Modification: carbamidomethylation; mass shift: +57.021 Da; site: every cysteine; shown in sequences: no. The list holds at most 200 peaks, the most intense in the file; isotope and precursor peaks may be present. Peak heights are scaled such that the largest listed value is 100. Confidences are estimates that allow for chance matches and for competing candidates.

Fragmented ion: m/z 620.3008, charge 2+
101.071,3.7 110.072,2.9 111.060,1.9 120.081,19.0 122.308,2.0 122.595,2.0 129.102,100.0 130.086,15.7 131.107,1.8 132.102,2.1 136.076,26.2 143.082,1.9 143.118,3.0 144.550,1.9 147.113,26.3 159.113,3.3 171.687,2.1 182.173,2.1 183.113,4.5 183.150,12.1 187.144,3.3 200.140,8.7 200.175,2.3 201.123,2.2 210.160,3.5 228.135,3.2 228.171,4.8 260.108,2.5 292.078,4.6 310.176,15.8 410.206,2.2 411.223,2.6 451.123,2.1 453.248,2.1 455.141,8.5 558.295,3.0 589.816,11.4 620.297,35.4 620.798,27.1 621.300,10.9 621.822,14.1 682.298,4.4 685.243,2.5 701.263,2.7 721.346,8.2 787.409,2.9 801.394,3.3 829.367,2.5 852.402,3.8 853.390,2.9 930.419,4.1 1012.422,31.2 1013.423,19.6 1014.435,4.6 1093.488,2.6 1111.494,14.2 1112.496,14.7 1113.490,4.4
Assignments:
y1	147.113
y2	310.176
y3	411.223
y4	558.295
y5	721.346
y6	852.402
y7	1012.422
y8	1111.494
b2	228.171
b5	682.298
b6	829.367
b7	930.419
b8	1093.488
y1-H2O	129.102
y1-NH3	130.086
b2-H2O	210.160
a2	200.175
precursor^2	620.297
VC internal	260.108
CM internal	292.078
CMY internal	455.141
imm(F)	120.081
imm(Y)	136.076
precursor^2+i	620.798
precursor^2+2i	621.300
y7+i	1013.423
y8+i	1112.496
y8+2i	1113.490
Candidate sequences: {"KVCMYFTYK": 0.99}
PTMs: only the fixed ones; Molecular formula: C58H86N12O14S2; Monoisotopic mass: 1238.5828 Da; Precursor error: +3.4 ppm; Explained intensity: 78%; Protein: Elongin-C (ELOC, Q15369); Protein positions: 72-80

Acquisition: Material from Homo sapiens was analysed. Experimental condition: strain: SUP-B15; material: cells; extract: HLA class I bound peptides (immunoprecipitation); method: Q Exactive. How were the ions fragmented? By HCD.